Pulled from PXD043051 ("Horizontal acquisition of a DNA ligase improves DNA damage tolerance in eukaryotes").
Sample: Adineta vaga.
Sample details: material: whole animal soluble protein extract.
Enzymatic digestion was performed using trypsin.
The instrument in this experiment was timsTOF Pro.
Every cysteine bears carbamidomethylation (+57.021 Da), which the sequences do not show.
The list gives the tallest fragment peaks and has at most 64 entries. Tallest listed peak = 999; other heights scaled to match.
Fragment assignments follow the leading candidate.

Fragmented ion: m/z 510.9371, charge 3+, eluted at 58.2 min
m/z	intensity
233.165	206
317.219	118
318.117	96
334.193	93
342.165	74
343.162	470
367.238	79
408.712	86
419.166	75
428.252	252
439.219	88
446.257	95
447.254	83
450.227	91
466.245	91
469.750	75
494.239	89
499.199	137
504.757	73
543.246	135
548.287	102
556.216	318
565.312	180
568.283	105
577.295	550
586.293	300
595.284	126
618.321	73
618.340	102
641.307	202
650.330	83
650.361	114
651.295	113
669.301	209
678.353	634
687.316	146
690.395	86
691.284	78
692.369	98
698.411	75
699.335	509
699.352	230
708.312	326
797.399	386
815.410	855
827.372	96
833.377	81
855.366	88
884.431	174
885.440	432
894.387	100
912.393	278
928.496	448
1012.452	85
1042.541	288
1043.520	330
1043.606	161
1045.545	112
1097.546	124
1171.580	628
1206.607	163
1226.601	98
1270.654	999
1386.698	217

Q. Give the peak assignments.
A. {"233.17": "a2", "317.22": "y3", "343.16": "VEN internal", "428.25": "y4-H2O", "446.26": "y4", "466.25": "NLHT internal", "494.24": "ENLH internal", "499.20": "HTME internal", "577.30": "y5", "586.29": "y10^2", "678.35": "y6", "692.37": "y12^2", "797.40": "y7-H2O", "815.41": "y7", "928.50": "y8", "1042.54": "y9", "1171.58": "y10", "1270.65": "y11"}

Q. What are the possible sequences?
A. FLVENLHTMEGLK
Probability: 99%
Close rivals: nothing close

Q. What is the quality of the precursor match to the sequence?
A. Compared with the calculated m/z (510.9377), the error amounts to -1.1 ppm.

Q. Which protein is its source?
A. Ribosome biogenesis protein BRX1 homolog (EDS130_LOCUS31563, A0A816BQK8, Adineta ricciae), residues 160 to 172; the same sequence is also encoded elsewhere (other genes: 1).